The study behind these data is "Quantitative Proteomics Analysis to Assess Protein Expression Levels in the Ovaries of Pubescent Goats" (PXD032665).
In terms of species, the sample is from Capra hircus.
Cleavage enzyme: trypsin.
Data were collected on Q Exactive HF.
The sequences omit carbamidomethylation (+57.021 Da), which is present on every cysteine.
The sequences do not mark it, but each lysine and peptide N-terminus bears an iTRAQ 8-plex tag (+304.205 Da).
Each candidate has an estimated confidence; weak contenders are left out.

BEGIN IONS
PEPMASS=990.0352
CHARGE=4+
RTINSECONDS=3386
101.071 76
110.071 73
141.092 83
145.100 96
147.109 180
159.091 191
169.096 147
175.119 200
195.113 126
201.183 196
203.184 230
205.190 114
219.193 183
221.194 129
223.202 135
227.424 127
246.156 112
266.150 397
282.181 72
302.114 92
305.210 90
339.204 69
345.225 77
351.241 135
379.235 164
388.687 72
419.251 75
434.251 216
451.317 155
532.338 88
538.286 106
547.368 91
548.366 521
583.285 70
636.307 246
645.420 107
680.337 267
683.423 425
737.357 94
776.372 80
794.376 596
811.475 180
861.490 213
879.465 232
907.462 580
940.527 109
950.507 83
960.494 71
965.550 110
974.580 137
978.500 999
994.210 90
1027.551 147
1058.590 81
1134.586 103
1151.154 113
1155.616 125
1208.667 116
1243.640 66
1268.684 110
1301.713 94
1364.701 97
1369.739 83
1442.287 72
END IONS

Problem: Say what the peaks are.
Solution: y1 = 175.119, y2 = 246.156, y3 = 345.225, y6 = 683.423, y7 = 811.475, y8 = 940.527, y9 = 1027.551, y10 = 1155.616, y11 = 1268.684, y12 = 1369.739, y14++ = 965.550, y16++ = 1058.590, b1 = 434.251, b3 = 636.307, b4 = 737.357, b5 = 794.376, b6 = 907.462, b7 = 978.500, b10 = 1243.640, b5-H2O = 776.372, b7-H2O = 960.494, a6 = 879.465, a7 = 950.507, int(AP) = 169.096, int(PP) = 195.113, int(APP) = 266.150, int(LAP) = 282.181, int(WD) = 302.114, int(QPL) = 339.204, int(LAPP) = 379.235, int(PALWD) = 583.285, int(PPALWD) = 680.337, Imm-Q = 101.071, Imm-W = 159.091, tag ion = 305.210

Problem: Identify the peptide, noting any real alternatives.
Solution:
  ESDTGLAPPALWDLAADKQTLQSEQPLQVAR, confident, 99%

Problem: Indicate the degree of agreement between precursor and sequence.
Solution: A theoretical m/z of 990.0349 puts the error at +0.3 ppm.

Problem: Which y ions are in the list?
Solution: y1, y2, y3, y6, y7, y8, y9, y10, y11, y12, y14 and y16.

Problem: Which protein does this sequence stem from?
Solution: 26S proteasome regulatory subunit 7 (PSMC2, A0A8C2XU47), residues 67 to 97.